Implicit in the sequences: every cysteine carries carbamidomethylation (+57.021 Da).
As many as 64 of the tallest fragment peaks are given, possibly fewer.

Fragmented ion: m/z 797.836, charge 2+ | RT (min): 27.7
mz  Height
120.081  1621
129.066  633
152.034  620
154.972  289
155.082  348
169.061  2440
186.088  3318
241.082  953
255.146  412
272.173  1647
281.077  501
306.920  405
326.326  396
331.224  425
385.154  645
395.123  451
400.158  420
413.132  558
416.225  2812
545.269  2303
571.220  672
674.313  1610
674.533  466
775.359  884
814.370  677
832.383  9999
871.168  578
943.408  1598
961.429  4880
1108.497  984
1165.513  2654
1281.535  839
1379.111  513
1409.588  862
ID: GQEDGFEGTEEGSPR
Confidence: very high
Mods: none | Molecular formula: C64H95N19O29 | Explained intensity: 81% | Backbone bonds with an ion: 10 of 14 | Protein match: Angiopoietin-related protein 2 (ANGPTL2, Q9UKU9) | Protein positions: 22-36 | Organism: Homo sapiens | Observed mass: 1593.657 Da
Explained peaks: 832.383 -> y8, 961.429 -> y9, 186.088 -> b2, 416.225 -> y4, 1165.513 -> y11, 169.061 -> b2-NH3, 545.269 -> y5, 272.173 -> y2, 120.081 -> F immonium, 674.313 -> y6, 943.408 -> y9-H2O, 1108.497 -> y10, 775.359 -> y7, 1409.588 -> y13, 814.370 -> y8-H2O, 413.132 -> b4-NH3, 255.146 -> y2-NH3

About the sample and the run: Sample source (organism): Homo sapiens. Precursor fragmentation: HCD.